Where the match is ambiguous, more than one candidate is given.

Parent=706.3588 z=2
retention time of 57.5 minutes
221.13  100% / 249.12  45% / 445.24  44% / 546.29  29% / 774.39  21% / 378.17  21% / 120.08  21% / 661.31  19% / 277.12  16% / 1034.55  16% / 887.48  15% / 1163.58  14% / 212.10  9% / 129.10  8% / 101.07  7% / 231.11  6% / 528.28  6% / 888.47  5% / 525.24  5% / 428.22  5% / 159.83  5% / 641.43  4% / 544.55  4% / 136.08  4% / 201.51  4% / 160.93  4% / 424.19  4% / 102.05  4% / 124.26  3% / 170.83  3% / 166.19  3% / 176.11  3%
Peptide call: TFEFLLDTPNSK
Reliability: confident, 99%
PTMs: none
Intensity explained: 87%
Bond coverage: 7 of 11
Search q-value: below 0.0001
Protein match: LOW QUALITY PROTEIN: apolipophorins-like (LOC103505251, A0A3Q0IJI9)
Taxon: Diaphorina citri
Residues the ladder does not order: T1-F2, P9-K12
Fragment assignments: 102.05 (Imm-E), 120.08 (Imm-F), 129.10 (y1-H2O), 212.10 (internal PN), 221.13 (a2), 231.11 (b2-H2O), 249.12 (b2), 277.12 (internal FE), 378.17 (b3), 428.22 (y4-NH3), 445.24 (y4), 528.28 (y5-H2O), 546.29 (y5), 661.31 (y6), 774.39 (y7), 887.48 (y8), 1034.55 (y9), 1163.58 (y10)

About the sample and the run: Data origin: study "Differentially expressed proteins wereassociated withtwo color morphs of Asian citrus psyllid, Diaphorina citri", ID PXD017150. Organism of origin: Diaphorina citri. The protease here was trypsin. Tandem mass spectra were obtained on Q Exactive.